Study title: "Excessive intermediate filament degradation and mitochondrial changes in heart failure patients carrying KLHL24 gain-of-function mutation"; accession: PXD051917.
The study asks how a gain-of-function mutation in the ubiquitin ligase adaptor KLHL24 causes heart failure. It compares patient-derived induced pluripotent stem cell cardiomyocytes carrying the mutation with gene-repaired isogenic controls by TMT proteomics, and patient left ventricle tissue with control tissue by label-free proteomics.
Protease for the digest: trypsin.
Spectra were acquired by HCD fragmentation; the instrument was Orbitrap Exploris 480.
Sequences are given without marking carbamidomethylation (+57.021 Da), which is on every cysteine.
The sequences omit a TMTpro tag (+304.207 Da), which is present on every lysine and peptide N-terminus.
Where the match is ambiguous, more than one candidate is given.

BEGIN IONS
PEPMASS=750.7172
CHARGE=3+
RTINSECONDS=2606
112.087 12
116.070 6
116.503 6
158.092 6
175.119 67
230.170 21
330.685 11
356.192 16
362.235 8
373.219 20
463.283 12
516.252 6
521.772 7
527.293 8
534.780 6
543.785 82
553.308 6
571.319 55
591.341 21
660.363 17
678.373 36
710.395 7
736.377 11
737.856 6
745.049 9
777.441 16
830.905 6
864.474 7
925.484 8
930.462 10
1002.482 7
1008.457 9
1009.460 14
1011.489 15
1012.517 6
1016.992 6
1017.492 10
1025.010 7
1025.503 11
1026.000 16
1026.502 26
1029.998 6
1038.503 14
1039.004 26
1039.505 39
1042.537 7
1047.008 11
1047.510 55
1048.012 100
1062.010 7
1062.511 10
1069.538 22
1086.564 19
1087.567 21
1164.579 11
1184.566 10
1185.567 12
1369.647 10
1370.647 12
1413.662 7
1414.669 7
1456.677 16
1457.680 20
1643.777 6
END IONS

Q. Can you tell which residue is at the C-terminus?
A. Arginine, i.e. R.

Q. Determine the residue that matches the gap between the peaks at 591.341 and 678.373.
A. It works out to 87.032, which fits serine (S) (residue mass 87.032).

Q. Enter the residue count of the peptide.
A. A total of 19 residues.

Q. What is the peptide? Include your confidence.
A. GTQSVSGQDGSSQRPTPTR
Match confidence: 99%

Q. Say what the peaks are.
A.
- R-NH3 immonium, 112.087
- y1-NH3, 158.092
- y1, 175.119
- y3-NH3, 356.192
- b1, 362.235
- y3, 373.219
- b2, 463.283
- y10-H2O(2+), 534.780
- y10(2+), 543.785
- y5-H2O, 553.308
- y5, 571.319
- b3, 591.341
- b4-H2O, 660.363
- b4, 678.373
- y6-NH3, 710.395
- precursor-NH3(3+), 745.049
- b5, 777.441
- b6, 864.474
- y8-NH3, 925.484
- b16-H2O(2+), 930.462
- y9-NH3, 1012.517
- b18-NH3(2+), 1029.998
- y10-NH3, 1069.538
- y10, 1086.564
- y10 13C, 1087.567
- b9, 1164.579
- y11-NH3, 1184.566
- y11-NH3 13C, 1185.567
- y13-NH3, 1369.647
- y13-NH3 13C, 1370.647
- y14-NH3, 1456.677
- y14-NH3 13C, 1457.680

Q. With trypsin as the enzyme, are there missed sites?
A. None were missed.

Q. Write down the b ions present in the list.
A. b1, b2, b3, b4, b5, b6 and b9.

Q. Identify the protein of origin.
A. Filamin-A-interacting protein 1 (FILIP1, Q7Z7B0), residues 1141 to 1159.

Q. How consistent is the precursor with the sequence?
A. Referenced to the computed m/z of 750.7180, the error is -1.0 ppm.